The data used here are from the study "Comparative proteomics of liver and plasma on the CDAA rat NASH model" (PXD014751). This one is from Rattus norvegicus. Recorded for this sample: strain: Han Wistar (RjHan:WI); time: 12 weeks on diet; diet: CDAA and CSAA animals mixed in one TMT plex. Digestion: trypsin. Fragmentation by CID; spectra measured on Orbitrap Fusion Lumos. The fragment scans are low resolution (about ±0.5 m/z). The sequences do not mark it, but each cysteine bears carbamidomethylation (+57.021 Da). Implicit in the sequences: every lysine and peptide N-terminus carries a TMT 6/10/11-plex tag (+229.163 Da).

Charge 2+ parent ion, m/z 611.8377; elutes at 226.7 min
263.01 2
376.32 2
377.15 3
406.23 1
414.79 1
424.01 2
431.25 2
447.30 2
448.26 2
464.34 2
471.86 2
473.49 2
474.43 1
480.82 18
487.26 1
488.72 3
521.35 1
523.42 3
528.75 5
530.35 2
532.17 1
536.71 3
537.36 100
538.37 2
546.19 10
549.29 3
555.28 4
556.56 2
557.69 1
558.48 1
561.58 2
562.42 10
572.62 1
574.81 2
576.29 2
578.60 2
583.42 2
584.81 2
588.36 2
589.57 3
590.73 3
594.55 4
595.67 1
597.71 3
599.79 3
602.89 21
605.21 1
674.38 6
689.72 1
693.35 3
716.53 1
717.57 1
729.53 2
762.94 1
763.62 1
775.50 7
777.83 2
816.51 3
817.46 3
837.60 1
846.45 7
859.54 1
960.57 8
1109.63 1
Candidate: FSPLTANLM, 99%
Modified residues: only the fixed ones; Monoisotopic mass: 1221.6630 Da; Cleavages seen: 4 of 8; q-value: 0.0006; Peptide ends: one end was not made by the enzyme; Order not shown by the fragments: F1-S2, P3-L4, A6-N7, L8-M9
Peak identities: 263.01: y2; 549.29: y5; 464.34: b2; 674.38: b4; 775.50: b5; 960.57: b7; 431.25: y4-NH3; 602.89: parent-H2O++